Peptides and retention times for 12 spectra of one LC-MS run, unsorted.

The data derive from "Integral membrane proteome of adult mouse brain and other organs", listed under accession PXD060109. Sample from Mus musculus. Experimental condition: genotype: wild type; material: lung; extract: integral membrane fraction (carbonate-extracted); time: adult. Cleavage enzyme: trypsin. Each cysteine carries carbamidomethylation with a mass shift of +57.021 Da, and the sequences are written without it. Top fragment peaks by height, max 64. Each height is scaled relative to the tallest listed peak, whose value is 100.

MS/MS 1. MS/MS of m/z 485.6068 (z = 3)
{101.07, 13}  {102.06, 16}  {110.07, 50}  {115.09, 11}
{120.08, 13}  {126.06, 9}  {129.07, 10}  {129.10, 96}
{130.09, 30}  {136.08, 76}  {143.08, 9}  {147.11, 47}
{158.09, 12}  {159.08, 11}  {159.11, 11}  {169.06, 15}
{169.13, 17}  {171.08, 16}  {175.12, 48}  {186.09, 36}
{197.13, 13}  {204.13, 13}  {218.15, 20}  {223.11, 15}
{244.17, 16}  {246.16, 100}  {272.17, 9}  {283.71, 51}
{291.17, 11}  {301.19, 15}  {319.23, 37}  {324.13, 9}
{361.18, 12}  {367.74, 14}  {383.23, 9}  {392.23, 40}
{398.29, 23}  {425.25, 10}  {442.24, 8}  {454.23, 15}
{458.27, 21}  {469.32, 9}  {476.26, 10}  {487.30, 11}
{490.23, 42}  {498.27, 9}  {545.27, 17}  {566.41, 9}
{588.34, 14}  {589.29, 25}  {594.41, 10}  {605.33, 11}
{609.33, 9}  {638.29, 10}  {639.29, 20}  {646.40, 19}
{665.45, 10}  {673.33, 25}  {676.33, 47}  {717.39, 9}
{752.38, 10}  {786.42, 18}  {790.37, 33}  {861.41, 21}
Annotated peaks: 102.06 (imm(E)), 158.09 (y1-NH3), 175.12 (y1), 246.16 (y2), 361.18 (y3), 398.29 (b3), 425.25 (b8-NH3++), 490.23 (y4), 566.41 (a5), 589.29 (y5), 594.41 (b5), 605.33 (b11++), 665.45 (b6), 676.33 (y6), 790.37 (y7), 861.41 (y8)
Top hit: RLKPVANSVEDAR
Estimated probability: 0.99
Competing matches: none in contention
Likely also present: GQIGAPM[+15.9949]PGK/2 at m/z 486.25, with 147.11 (y1), 186.09 (b2), 204.13 (y2), 301.19 (y3), 545.27 (y5), 673.33 (y7), 786.42 (y8)
Elution time: 35.2 minutes

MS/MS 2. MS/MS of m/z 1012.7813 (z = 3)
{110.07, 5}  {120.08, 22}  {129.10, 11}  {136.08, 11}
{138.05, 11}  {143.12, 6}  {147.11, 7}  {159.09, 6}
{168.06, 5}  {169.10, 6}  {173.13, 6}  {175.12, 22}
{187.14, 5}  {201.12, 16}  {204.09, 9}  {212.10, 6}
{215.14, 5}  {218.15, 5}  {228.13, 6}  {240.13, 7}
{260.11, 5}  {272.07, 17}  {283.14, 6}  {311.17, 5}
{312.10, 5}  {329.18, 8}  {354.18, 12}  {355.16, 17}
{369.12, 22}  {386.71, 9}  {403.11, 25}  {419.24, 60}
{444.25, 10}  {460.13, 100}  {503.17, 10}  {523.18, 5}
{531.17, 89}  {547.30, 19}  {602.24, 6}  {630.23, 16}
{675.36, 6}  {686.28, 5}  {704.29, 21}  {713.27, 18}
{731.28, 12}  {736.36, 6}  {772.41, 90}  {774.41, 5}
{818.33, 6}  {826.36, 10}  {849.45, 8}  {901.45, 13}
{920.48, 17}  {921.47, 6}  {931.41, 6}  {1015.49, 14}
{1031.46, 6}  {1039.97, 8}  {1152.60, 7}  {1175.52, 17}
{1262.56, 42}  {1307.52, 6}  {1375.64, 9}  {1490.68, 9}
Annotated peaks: 120.08 (imm(F)), 169.10 (PA internal), 173.13 (VT-CO internal), 175.12 (y1), 187.14 (TL-CO internal), 201.12 (VT internal), 212.10 (NP internal), 215.14 (TL internal), 228.13 (LN internal), 240.13 (PAA internal), 260.11 (MGA internal), 272.07 (b2), 283.14 (NPA internal), 311.17 (TLN-H2O internal), 329.18 (TLN internal), 354.18 (NPAA internal), 355.16 (PAAD internal), 386.71 (y7++), 403.11 (b3), 419.24 (y3), 460.13 (b4), 503.17 (a5), 531.17 (b5), 547.30 (y4), 602.24 (a6), 630.23 (b6), 675.36 (y6), 713.27 (b7-H2O), 731.28 (b7), 772.41 (y7), 826.36 (b8-H2O), 901.45 (y8), 1015.49 (y9), 1031.46 (y19-NH3++), 1039.97 (y19++), 1175.52 (y10), 1262.56 (y11), 1375.64 (y12), 1490.68 (y13)
Top hit: [-17.0265]-QCMGAVTLNPAADSFDISCNEPGAQPFR
Estimated probability: 0.99
Competing matches: none in contention
Elution time: 132.2 minutes

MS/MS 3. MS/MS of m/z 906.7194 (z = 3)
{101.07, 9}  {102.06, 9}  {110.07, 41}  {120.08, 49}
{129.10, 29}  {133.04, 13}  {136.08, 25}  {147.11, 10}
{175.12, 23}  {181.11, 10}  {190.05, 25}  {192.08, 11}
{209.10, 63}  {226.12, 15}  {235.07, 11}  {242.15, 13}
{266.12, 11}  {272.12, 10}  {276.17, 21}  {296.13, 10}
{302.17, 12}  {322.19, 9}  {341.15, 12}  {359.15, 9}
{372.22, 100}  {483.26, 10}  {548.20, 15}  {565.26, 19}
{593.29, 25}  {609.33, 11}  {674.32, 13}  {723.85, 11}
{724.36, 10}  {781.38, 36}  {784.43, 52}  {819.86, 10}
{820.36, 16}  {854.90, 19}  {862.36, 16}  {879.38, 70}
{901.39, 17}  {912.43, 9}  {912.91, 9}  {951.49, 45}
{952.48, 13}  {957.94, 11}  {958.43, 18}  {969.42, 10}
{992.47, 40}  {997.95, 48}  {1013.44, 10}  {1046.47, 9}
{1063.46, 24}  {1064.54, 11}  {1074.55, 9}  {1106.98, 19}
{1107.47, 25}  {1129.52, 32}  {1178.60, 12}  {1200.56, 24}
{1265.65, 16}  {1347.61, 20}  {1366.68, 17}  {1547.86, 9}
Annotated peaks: 102.06 (imm(E)), 110.07 (imm(H)), 120.08 (imm(F)), 129.10 (a2), 175.12 (y1), 181.11 (AH-CO internal), 209.10 (AH internal), 235.07 (SM[+15.9949] internal), 272.12 (b3), 276.17 (y2), 322.19 (AHI internal), 341.15 (b4-H2O), 359.15 (b4), 565.26 (y10++), 593.29 (y5), 674.32 (y12++), 723.85 (y13++), 781.38 (y14++), 854.90 (y15++), 862.36 (y8-NH3), 879.38 (y8), 912.43 (y16++), 969.42 (y17++), 992.47 (y9), 997.95 (y18++), 1063.46 (y19++), 1106.98 (y20++), 1129.52 (y10), 1200.56 (y11), 1347.61 (y12)
Top hit: VGDSM[+15.9949]SMGNDFDVFAHIGNDTSETR
Estimated probability: 0.98
Competing matches: none in contention
Elution time: 115.6 minutes

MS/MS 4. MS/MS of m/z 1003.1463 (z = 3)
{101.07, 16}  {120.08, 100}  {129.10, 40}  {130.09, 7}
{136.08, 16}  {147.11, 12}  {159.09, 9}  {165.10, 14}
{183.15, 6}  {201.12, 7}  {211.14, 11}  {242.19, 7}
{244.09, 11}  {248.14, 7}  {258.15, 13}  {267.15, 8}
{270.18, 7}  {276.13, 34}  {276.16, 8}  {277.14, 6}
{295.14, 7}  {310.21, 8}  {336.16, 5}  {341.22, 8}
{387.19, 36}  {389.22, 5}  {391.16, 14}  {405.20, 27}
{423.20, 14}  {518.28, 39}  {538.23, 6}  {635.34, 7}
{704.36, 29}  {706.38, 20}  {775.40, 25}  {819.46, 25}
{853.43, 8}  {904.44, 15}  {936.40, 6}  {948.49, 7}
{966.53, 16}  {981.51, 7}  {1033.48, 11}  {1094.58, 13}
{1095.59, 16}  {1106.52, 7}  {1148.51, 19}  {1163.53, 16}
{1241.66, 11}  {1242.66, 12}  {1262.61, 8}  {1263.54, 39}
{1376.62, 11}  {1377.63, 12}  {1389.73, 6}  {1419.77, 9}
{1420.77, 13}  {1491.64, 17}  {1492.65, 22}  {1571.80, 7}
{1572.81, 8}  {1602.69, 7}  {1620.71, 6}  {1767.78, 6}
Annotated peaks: 101.07 (imm(Q)), 120.08 (imm(F)), 129.10 (y1-H2O), 130.09 (y1-NH3), 136.08 (imm(Y)), 147.11 (y1), 159.09 (imm(W)), 242.19 (b2), 244.09 (QD internal), 258.15 (y2-H2O), 267.15 (FF-CO internal), 276.16 (y2), 295.14 (FF internal), 336.16 (TYA internal), 387.19 (y3-H2O), 389.22 (LFQ internal), 391.16 (FQD internal), 405.20 (y3), 423.20 (FQF internal), 518.28 (y4), 538.23 (FFQD internal), 635.34 (b5), 704.36 (y5), 706.38 (b6), 775.40 (y6), 819.46 (b7), 904.44 (y7), 966.53 (b8), 1033.48 (y8), 1094.58 (b9), 1095.59 (b9 M+1), 1148.51 (y9), 1241.66 (b10), 1242.66 (b10 M+1), 1263.54 (y10), 1376.62 (y11), 1377.63 (y11 M+1), 1491.64 (y12), 1492.65 (y12 M+1), 1602.69 (y13-NH3)
Top hit: LKETYALFQFFQDLDDEEAWIEEK
Estimated probability: 0.99
Competing matches: none in contention
Elution time: 142.8 minutes

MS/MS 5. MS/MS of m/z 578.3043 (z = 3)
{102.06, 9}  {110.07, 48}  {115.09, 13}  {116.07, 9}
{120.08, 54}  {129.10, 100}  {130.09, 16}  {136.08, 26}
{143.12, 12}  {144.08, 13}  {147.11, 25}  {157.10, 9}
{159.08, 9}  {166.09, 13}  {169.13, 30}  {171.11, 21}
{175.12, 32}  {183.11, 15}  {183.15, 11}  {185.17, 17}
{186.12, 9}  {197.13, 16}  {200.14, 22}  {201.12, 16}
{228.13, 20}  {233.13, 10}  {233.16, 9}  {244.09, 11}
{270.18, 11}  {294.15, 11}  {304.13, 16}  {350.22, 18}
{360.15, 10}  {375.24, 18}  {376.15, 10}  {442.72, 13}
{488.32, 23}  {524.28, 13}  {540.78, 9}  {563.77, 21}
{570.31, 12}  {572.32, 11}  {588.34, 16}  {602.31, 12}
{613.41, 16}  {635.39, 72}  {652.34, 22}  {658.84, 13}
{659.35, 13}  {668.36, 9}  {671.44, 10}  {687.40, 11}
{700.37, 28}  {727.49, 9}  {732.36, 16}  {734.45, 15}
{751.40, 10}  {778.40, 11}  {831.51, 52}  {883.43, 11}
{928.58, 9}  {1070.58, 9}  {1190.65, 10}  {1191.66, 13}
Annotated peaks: 110.07 (imm(H)), 129.10 (y1-H2O), 130.09 (y1-NH3), 143.12 (a2), 147.11 (y1), 171.11 (b2), 270.18 (b3), 294.15 (y2), 570.31 (y11-CH4SO++), 602.31 (y11++), 658.84 (y12++), 659.35 (y12++ M+1), 687.40 (y7-CH4SO), 732.36 (y13++), 751.40 (y7)
Top hit: LGVM[+15.9949]IDLSHVSVATM[+15.9949]K
Estimated probability: 0.99
Competing matches: none in contention
Elution time: 99.9 minutes

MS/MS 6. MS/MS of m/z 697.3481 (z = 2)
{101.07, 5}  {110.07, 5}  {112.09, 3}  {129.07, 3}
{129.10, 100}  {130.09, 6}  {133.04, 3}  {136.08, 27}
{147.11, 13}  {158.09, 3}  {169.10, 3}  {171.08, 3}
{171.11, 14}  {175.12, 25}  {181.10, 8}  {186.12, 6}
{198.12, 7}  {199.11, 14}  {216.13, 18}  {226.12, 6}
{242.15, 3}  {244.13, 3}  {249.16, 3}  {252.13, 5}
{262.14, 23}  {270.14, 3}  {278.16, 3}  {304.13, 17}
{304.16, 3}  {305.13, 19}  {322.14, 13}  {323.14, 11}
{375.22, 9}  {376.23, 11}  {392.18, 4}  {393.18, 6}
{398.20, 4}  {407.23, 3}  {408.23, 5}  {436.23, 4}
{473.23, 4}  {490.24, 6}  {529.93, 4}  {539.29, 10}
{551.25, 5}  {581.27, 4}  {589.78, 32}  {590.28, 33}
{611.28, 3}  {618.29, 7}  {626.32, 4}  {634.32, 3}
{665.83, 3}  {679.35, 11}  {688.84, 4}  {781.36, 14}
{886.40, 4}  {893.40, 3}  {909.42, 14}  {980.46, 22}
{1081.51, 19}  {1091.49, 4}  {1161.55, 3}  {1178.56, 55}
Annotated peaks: 101.07 (imm(Q)), 112.09 (imm(R-NH3)), 136.08 (imm(Y)), 158.09 (y1-NH3), 175.12 (y1), 198.12 (b2-H2O), 199.11 (b2-NH3), 216.13 (b2), 252.13 (PTA-H2O internal), 270.14 (PTA internal), 304.16 (y2), 398.20 (PTAQ internal), 490.24 (y3), 581.27 (y9-NH3++), 589.78 (y9++), 590.28 (y9++ M+1), 618.29 (y4), 688.84 (p-NH3++), 781.36 (y5), 909.42 (y6), 980.46 (y7), 1081.51 (y8), 1178.56 (y9)
Top hit: SKPTAQYQWER
Estimated probability: 0.99
Competing matches: none in contention
Elution time: 48.9 minutes

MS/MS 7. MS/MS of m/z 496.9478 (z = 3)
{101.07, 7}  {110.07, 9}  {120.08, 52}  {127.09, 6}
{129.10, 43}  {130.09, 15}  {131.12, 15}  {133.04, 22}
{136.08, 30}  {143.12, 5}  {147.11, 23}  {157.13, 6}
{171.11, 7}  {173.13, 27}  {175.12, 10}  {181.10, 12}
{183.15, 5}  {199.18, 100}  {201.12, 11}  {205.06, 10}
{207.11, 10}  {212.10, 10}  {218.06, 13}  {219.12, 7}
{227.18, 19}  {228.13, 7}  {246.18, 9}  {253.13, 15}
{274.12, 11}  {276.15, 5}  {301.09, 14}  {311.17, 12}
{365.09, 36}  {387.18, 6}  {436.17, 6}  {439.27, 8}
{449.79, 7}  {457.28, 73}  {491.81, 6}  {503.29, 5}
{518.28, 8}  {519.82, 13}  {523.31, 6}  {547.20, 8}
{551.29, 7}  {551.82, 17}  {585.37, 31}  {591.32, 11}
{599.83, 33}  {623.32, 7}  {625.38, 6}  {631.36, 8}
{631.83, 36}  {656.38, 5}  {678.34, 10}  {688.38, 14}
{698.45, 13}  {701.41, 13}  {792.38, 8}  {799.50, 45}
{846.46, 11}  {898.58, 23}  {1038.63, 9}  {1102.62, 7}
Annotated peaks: 129.10 (y1-H2O), 130.09 (y1-NH3), 133.04 (imm(C(cam))), 147.11 (y1), 173.13 (VT-CO internal), 199.18 (a2), 201.12 (VT internal), 205.06 (GM[+15.9949] internal), 212.10 (PN internal), 218.06 (CG internal), 227.18 (b2), 246.18 (y2), 274.12 (LC internal), 311.17 (PNV internal), 365.09 (CGM[+15.9949] internal), 439.27 (y4-H2O), 449.79 (y8++), 457.28 (y4), 519.82 (y10-CH4SO++), 523.31 (y9++), 551.82 (y10++), 585.37 (y5), 599.83 (y11-CH4SO++), 623.32 (y11-NH3++), 631.83 (y11++), 656.38 (y12-CH4SO++), 688.38 (y12++), 698.45 (y6), 799.50 (y7), 898.58 (y8), 1038.63 (y10-CH4SO), 1102.62 (y10)
Top hit: ILCGM[+15.9949]VTIKPNVK
Estimated probability: 0.99
Competing matches: none in contention
Elution time: 64.8 minutes

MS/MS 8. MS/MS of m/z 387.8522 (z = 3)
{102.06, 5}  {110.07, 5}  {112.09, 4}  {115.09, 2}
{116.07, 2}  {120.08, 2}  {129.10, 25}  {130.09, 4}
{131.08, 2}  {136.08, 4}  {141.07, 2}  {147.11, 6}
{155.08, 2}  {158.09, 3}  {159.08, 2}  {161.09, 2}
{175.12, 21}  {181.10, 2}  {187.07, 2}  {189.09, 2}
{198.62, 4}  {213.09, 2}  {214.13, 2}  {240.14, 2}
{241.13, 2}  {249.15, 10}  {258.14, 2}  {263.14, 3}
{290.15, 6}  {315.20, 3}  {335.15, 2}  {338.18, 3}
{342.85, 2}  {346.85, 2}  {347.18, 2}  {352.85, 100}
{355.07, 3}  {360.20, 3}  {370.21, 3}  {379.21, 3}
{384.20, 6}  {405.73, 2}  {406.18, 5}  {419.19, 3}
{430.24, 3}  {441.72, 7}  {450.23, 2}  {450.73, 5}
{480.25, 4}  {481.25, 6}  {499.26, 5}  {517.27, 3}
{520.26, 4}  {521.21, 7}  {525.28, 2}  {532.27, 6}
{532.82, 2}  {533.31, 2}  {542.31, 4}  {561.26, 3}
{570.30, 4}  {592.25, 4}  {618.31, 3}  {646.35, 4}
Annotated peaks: 112.09 (imm(R-NH3)), 158.09 (y1-NH3), 175.12 (y1), 214.13 (b2), 241.13 (b5-H2O++), 335.15 (y2), 406.18 (y3), 481.25 (b5-H2O), 499.26 (b5), 521.21 (y4), 542.31 (a6), 570.30 (b6), 592.25 (y5)
Top hit: RGPTSAADACR
Estimated probability: 0.99
Competing matches: none in contention
Elution time: 19.7 minutes

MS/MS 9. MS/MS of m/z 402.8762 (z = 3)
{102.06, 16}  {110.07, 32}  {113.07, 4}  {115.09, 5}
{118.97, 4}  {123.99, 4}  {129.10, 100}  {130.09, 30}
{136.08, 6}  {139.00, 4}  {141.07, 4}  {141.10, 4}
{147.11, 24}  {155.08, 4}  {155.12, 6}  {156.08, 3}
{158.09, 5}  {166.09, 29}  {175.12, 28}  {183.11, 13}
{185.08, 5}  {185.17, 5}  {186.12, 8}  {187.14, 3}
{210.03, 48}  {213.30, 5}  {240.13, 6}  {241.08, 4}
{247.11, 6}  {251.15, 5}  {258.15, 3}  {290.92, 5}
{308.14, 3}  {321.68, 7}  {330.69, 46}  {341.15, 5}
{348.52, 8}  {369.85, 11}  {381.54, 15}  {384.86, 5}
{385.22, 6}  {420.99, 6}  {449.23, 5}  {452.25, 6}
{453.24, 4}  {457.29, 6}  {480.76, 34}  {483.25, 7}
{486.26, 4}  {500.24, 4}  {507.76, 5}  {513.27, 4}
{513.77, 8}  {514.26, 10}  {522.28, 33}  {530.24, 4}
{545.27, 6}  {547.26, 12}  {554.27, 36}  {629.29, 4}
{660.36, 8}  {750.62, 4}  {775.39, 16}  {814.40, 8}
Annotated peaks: 102.06 (imm(E)), 129.10 (y1-H2O), 130.09 (y1-NH3), 147.11 (y1), 183.11 (b2-CH4SO), 240.13 (b3-CH4SO), 247.11 (b2), 258.15 (y2-H2O), 321.68 (y5-H2O++), 330.69 (y5++), 369.85 (y9+++), 381.54 (p-CH4SO+++), 385.22 (ERV internal), 452.25 (y7++), 480.76 (y8++), 483.25 (b5-CH4SO), 500.24 (DERV internal), 514.26 (ERVE internal), 522.28 (y9-CH4SO++), 545.27 (y9-H2O++), 547.26 (b5), 554.27 (y9++), 660.36 (y5), 775.39 (y6)
Top hit: VM[+15.9949]GKDERVEK
Estimated probability: 0.99
Competing matches: none in contention
Elution time: 13.0 minutes

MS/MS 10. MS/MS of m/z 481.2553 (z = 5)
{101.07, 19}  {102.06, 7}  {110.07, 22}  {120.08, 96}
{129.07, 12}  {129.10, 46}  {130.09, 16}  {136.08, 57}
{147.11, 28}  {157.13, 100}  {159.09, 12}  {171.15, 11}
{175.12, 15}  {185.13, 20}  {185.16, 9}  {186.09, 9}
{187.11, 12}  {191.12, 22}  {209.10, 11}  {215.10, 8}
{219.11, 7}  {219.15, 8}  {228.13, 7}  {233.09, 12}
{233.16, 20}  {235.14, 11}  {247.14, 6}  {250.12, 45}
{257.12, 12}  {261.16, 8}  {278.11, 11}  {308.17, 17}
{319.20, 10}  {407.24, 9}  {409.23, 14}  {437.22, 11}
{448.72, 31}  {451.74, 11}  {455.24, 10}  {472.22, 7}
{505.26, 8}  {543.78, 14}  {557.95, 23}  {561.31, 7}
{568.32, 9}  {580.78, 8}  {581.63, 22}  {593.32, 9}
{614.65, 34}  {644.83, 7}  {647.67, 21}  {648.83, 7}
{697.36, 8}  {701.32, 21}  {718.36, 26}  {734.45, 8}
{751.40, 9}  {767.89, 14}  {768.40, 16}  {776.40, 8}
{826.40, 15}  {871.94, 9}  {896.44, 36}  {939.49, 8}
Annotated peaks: 101.07 (GA-CO internal), 102.06 (imm(E)), 110.07 (imm(H)), 120.08 (imm(F)), 129.07 (GA internal), 129.10 (y1-H2O), 130.09 (y1-NH3), 136.08 (imm(Y)), 147.11 (y1), 157.13 (a2), 185.13 (b2), 209.10 (y4-NH3++), 219.15 (VF-CO internal), 228.13 (IN internal), 247.14 (VF internal), 250.12 (NY-CO internal), 278.11 (NY internal), 308.17 (VAH internal), 319.20 (y3), 407.24 (VVAH internal), 451.74 (y9++), 455.24 (AHVF internal), 557.95 (y15+++), 580.78 (y11++), 581.63 (y16+++), 614.65 (y17+++), 644.83 (y12++), 647.67 (y18+++), 718.36 (y13++), 767.89 (y14++), 768.40 (y14++ M+1), 871.94 (y16++)
Top hit: AINYVVAHVFKEESGARPDATK
Estimated probability: 0.99
Competing matches: none in contention
Elution time: 84.9 minutes

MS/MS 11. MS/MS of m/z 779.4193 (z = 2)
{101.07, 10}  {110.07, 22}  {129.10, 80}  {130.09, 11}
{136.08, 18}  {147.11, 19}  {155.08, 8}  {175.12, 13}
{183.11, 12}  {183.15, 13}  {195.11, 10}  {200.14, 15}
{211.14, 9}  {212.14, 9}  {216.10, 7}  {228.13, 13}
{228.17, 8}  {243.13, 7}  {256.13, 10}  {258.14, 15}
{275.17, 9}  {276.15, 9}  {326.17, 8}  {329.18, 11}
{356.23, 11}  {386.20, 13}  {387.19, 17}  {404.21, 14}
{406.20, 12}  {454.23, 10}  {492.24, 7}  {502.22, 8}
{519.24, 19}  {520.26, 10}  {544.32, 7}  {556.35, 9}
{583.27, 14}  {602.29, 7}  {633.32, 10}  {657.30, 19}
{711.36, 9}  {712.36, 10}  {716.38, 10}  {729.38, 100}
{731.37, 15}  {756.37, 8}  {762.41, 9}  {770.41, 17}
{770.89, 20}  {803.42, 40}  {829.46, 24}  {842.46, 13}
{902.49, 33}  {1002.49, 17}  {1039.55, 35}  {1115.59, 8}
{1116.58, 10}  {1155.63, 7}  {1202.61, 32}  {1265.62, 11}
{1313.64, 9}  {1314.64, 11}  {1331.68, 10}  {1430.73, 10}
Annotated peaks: 101.07 (imm(Q)), 129.10 (y1-H2O), 130.09 (y1-NH3), 147.11 (y1), 200.14 (VQ-CO internal), 211.14 (b2-NH3), 216.10 (QS internal), 228.13 (VQ internal), 228.17 (b2), 258.14 (y2-H2O), 276.15 (y2), 326.17 (PLD internal), 329.18 (QSL internal), 356.23 (b3), 386.20 (y3-H2O), 387.19 (y3-NH3), 404.21 (y3), 454.23 (PLDQ internal), 519.24 (y4), 556.35 (b5), 583.27 (PLDQE internal), 711.36 (y6-H2O), 712.36 (y6-NH3), 716.38 (b6), 729.38 (y6), 770.41 (p-H2O++), 829.46 (b7), 842.46 (y7), 1002.49 (y8), 1115.59 (y9), 1116.58 (y9 M+1), 1202.61 (y10), 1313.64 (y11-NH3), 1314.64 (y11-NH3 M+1)
Top hit: KVQSLCIPLDQEK
Estimated probability: 0.99
Competing matches: none in contention
Elution time: 74.8 minutes

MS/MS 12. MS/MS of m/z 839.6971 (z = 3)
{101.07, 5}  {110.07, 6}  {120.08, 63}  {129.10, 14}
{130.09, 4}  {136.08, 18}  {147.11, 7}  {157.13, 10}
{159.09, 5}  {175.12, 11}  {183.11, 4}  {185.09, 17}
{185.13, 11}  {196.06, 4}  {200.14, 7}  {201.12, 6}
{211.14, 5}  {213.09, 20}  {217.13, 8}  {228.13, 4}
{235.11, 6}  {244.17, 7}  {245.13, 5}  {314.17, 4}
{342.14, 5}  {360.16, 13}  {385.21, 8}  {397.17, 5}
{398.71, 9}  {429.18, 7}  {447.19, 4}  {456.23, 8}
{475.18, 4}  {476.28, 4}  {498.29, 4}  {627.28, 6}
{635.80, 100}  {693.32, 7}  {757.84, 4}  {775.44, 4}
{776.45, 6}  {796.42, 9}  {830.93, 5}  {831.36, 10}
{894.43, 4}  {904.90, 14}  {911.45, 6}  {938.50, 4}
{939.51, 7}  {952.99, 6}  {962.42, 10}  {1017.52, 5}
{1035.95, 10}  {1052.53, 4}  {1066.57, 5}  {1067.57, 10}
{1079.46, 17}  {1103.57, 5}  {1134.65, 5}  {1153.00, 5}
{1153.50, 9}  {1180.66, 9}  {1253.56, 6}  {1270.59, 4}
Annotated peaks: 120.08 (imm(F)), 175.12 (y1), 185.09 (a2), 213.09 (b2), 217.13 (PF-CO internal), 235.11 (FS internal), 245.13 (PF internal), 342.14 (b3-H2O), 360.16 (b3), 398.71 (y6++), 429.18 (b4-H2O), 447.19 (b4), 456.23 (y7++), 475.18 (DPFD internal), 627.28 (y10-NH3++), 635.80 (y10++), 693.32 (y11++), 757.84 (y12++), 796.42 (y6), 831.36 (y13++), 894.43 (y7-NH3), 904.90 (y14++), 911.45 (y7), 962.42 (y15++), 1035.95 (y16++), 1079.46 (y17++), 1153.00 (y18++), 1153.50 (y18++ M+1), 1253.56 (y10-NH3), 1270.59 (y10)
Top hit: DPFSFDFFEDPFDDFFGNRR
Estimated probability: 0.99
Competing matches: none in contention
Elution time: 145.4 minutes